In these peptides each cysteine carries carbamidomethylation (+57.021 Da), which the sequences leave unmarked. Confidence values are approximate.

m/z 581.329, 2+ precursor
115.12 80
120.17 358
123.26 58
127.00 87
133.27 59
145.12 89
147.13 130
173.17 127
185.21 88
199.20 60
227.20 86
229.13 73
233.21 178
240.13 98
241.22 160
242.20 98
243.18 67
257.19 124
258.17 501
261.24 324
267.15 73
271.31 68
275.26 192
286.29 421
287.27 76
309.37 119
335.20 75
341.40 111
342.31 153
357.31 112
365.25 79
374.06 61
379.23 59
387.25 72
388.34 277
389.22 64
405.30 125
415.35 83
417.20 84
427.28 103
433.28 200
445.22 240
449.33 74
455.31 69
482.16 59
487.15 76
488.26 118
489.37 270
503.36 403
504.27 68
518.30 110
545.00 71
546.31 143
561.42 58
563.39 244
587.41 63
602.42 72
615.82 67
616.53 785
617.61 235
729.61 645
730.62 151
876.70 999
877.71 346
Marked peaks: 147.13 [y1+]; 275.26 [y2+]; 388.34 [y3+]; 503.36 [y4+]; 616.53 [y5+]; 729.61 [y6+]; 365.25 [y6++]; 876.70 [y7+]; 173.17 [b2+]; 286.29 [b3+]; 433.28 [b4+]; 546.31 [b5+]; 257.19 [y2-H2O+]; 415.35 [b4-H2O+]; 145.12 [a2+]; 258.17 [a3+]; 405.30 [a4+]; 120.17 [F immonium]; 389.22 [y3+ isotope]; 504.27 [y4+ isotope]; 617.61 [y5+ isotope]; 730.62 [y6+ isotope]; 877.71 [y7+ isotope]
ID: N(+0.98)GIFIIDLQK, probability 0.98
Mods: deamidation on N1 | Monoisotopic mass: 1160.6441 Da | Matched intensity: 61% | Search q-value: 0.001 | Protein: Small ribosomal subunit protein uS2 (rpsB, Q9RU79) | Taxon: Deinococcus radiodurans | Order not shown by the fragments: N1-G2

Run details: The sample analysed here came from Deinococcus radiodurans R1 = ATCC 13939 = DSM 20539. The sample: strain: R1 (ATCC 13939); material: whole-cell lysate; genotype: wild type; treatment: 8-oxoG-modified RNA bait; medium: TGY; time: harvested at OD600 0.8; extract: RNA affinity pull-down eluate. The protease here was trypsin. Fragmentation: HCD. Fragment m/z values are accurate only to about 0.5.